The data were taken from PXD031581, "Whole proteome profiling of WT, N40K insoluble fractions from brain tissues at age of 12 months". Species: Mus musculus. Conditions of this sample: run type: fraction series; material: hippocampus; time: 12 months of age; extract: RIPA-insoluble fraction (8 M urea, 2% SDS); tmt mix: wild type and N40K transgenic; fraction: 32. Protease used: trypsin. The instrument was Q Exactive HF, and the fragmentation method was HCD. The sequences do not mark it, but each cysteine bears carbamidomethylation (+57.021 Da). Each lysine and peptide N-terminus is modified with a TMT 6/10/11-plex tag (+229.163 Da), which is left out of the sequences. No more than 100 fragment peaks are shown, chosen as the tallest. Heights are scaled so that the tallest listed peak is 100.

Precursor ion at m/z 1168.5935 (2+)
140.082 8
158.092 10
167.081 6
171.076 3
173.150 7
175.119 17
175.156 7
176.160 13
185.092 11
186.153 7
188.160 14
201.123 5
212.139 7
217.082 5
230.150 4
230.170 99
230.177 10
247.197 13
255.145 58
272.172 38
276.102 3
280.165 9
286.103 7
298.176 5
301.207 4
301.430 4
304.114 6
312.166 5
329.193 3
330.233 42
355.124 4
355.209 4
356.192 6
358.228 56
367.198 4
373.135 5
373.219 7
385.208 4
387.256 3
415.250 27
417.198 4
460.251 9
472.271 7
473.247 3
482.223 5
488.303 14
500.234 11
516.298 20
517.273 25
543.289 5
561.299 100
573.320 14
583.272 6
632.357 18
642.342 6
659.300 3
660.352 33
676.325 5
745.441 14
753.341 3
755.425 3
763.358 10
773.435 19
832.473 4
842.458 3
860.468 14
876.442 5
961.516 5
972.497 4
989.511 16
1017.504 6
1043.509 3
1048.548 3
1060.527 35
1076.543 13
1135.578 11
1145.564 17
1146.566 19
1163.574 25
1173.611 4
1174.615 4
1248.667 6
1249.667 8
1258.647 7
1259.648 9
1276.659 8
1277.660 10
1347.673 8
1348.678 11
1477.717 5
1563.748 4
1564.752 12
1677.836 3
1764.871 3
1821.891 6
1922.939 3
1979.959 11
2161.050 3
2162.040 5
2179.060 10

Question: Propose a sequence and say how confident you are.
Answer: QGTGSLSESSIPSISDTSTPR
Confidence: very strong, 99%

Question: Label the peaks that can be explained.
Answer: 561.299 -> y5; 230.170 -> tag ion; 255.145 -> y2-NH3; 358.228 -> b1; 330.233 -> a1; 272.172 -> y2; 1060.527 -> y10; 660.352 -> b5; 415.250 -> b2; 1163.574 -> b10; 516.298 -> b3; 1146.566 -> b10-H2O M+1; 773.435 -> b6; 632.357 -> a5; 1145.564 -> b10-H2O; 175.119 -> y1; 989.511 -> b8; 745.441 -> a6; 860.468 -> b7; 573.320 -> b4; 488.303 -> a3; 1076.543 -> b9; 185.092 -> internal PS; 500.234 -> internal PSISD; 1135.578 -> a10; 1348.678 -> y13 M+1; 1277.660 -> b11 M+1; 763.358 -> y7; 158.092 -> y1-NH3; 460.251 -> y4; 1259.648 -> b11-H2O M+1; 280.165 -> internal SIP-H2O; 1249.667 -> a11 M+1; 1347.673 -> y13; 1276.659 -> b11; 1258.647 -> b11-H2O; 373.219 -> y3; 286.103 -> internal SES-H2O; 356.192 -> y3-NH3; 167.081 -> internal PS-H2O; 642.342 -> b5-H2O; 1248.667 -> a11; 304.114 -> internal SES; 961.516 -> a8; 298.176 -> internal SIP; 543.289 -> y5-H2O; 201.123 -> internal SL; 217.082 -> internal SE; 876.442 -> y8; 676.325 -> y6; 1174.615 -> y11 M+1; 385.208 -> internal SSIP; 832.473 -> a7; 355.209 -> y3-H2O; 417.198 -> internal SLSE; 1563.748 -> y15; 1173.611 -> y11; 1043.509 -> y10-NH3; 659.300 -> y6-NH3; 387.256 -> a2; 842.458 -> b7-H2O; 1048.548 -> a9; 755.425 -> b6-H2O